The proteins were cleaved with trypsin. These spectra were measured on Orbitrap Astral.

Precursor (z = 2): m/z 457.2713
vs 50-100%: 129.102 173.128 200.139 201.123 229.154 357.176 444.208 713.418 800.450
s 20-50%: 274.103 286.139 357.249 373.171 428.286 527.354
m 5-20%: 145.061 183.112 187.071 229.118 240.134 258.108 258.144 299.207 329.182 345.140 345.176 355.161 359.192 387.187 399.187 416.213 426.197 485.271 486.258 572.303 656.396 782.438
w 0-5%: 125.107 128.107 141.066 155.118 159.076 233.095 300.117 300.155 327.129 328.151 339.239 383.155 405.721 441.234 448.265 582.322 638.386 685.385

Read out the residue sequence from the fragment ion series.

The precursor at m/z 457.2713 with charge 2+ has a neutral mass of 912.528 Da.

In the y series, reading runs from the C-terminus and begins at water plus a proton (19.018):
y2 229.154: +210.136 = possibly L/I + P (order not shown)
y3 357.249: +128.095 = K
y4 428.286: +71.037 = A
y5 527.354: +99.068 = V
y6 656.396: +129.042 = E
y7 713.418: +57.022 = G
y8 800.450: +87.032 = S
Intact peptide (MH+) less the final y ion: 113.09 = L/I

b series (read from the N-terminus; start 1.007, a proton):
b2 201.123: +200.116 = possibly L/I + S, or T + V (order not shown)
b3 258.144: +57.021 = G
b4 387.187: +129.043 = E
b5 486.258: +99.071 = V
b7 685.385: +199.127 = possibly A + K (order not shown)
b8 782.438: +97.053 = P
Subtracting water and the last b ion from MH+: 113.09 = L/I

The peptide ISGEVAKPL is the match, with a theoretical mass of 912.528 Da. The mass differences alone cannot distinguish L from I.

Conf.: confident, 99%
Ion assignments: int SG = 145.061, int GE-CO = 159.076, a_2+ = 173.128, b_2-H2O+ = 183.112, int GE = 187.071, int AK = 200.139, b_2+ = 201.123, int EV = 229.118, y_2+ = 229.154, b_3-H2O+ = 240.134, b_3+ = 258.144, int SGE = 274.103, int GEV = 286.139, int VAK = 299.207, int EVA = 300.155, y_3-H2O+ = 339.239, int GEVA = 357.176, y_3+ = 357.249, a_4+ = 359.192, int SGEV = 373.171, b_4+ = 387.187, y_4+ = 428.286, prec-H2O++ = 448.265, b_5+ = 486.258, y_5+ = 527.354, y_6-H2O+ = 638.386, y_6+ = 656.396, b_7+ = 685.385, y_7+ = 713.418, b_8+ = 782.438, y_8+ = 800.450